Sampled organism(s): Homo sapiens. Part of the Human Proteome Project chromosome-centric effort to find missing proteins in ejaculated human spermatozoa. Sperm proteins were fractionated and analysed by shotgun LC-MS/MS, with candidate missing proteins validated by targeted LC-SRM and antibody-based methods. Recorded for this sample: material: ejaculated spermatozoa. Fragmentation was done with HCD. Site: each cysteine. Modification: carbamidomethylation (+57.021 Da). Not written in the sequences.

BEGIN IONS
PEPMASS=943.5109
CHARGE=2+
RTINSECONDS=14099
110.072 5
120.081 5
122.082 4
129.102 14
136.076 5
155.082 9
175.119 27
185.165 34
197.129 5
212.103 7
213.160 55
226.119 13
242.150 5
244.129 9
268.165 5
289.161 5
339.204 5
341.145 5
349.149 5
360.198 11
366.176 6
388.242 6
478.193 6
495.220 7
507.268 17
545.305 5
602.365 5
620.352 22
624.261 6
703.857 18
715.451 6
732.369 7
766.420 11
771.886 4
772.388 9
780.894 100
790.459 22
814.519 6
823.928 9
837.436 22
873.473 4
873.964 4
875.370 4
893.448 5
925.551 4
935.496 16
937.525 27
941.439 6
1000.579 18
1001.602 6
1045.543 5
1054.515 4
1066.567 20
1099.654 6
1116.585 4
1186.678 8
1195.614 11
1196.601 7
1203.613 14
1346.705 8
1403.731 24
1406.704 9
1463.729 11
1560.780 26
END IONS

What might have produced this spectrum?
VILPGPNEEFGILFANR
Conf.: 99%

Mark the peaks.
120.081 imm F, 155.082 PG internal, 175.119 y1, 185.165 a2, 212.103 PN internal, 213.160 b2, 268.165 LPG internal, 289.161 y2, 341.145 PNE internal, 360.198 y3, 366.176 PGPN internal, 495.220 PGPNE internal, 507.268 y4, 620.352 y5, 624.261 PGPNEE internal, 703.857 y12 2+, 732.369 y13 2+, 771.886 y14-H2O 2+, 772.388 y14-NH3 2+, 780.894 y14 2+, 790.459 y7, 837.436 y15 2+, 937.525 y8, 1066.567 y9, 1195.614 y10, 1406.704 y12, 1463.729 y13, 1560.780 y14

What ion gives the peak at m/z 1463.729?
What appears at m/z 1463.729 is y13, namely the last 13 residues (GPNEEFGILFANR), charge 1+.